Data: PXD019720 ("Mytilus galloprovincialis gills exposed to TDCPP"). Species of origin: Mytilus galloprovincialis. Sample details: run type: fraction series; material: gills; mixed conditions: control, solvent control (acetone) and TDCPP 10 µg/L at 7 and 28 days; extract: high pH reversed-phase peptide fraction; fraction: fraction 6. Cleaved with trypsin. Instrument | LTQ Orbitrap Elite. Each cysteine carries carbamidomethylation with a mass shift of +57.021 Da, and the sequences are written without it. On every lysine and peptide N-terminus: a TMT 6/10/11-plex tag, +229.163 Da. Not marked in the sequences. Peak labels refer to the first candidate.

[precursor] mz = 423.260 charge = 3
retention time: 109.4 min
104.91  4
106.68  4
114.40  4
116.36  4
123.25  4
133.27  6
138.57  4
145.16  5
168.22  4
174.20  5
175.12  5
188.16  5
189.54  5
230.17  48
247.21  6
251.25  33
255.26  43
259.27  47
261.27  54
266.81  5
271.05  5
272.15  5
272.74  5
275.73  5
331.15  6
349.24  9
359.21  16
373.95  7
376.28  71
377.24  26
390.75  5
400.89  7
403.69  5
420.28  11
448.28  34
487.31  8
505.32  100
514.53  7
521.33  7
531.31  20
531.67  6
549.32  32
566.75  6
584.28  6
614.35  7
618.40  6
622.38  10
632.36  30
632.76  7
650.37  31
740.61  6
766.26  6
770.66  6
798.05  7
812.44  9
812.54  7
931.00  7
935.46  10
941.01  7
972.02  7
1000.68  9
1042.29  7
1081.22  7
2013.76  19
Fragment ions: 230.17 = cleaved tag | 349.24 = a1 | 376.28 = y1 | 377.24 = b1 | 420.28 = a2 | 448.28 = b2 | 487.31 = y2-H2O | 505.32 = y2 | 521.33 = a3 | 531.31 = b3-H2O | 549.32 = b3 | 618.40 = y3 | 622.38 = a4 | 632.36 = b4-H2O | 650.37 = b4
Sequences that fit:
1. FATTLEK (99%)
Modifications: only the fixed ones
Elemental formula: C53[13C]8H100N10[15N]2O16
Bonds covered: 6 of 6
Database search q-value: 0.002
Neutral mass: 1266.758 Da
Stretches of unproven order: none